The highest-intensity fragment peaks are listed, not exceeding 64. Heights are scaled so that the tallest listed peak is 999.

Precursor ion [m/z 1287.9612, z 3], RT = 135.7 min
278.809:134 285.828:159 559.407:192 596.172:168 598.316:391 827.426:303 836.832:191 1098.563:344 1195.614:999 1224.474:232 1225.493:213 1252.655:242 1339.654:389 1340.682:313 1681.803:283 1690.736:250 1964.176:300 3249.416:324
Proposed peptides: {"ALFNLVGEPSLYC(+57.02)TSNDGEIGVWSGPPPQC(+57.02)IELNK": "tentative"}
Observed mass: 3860.862 Da
Interpreted peaks:
m/z 1195.614: y(10)
m/z 598.316: y(10)^2
m/z 1339.654: y(12)
m/z 1098.563: y(9)
m/z 827.426: b(8)-NH3
m/z 1681.803: y(15)
m/z 1252.655: y(11)

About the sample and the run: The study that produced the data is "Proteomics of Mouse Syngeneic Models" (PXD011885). The sample was obtained from Mus musculus. Sample conditions: strain: RENCA; tumor type: renal cancer; extract: membrane-enriched fraction. Digest: trypsin. Instrument = Q Exactive; fragmentation = HCD.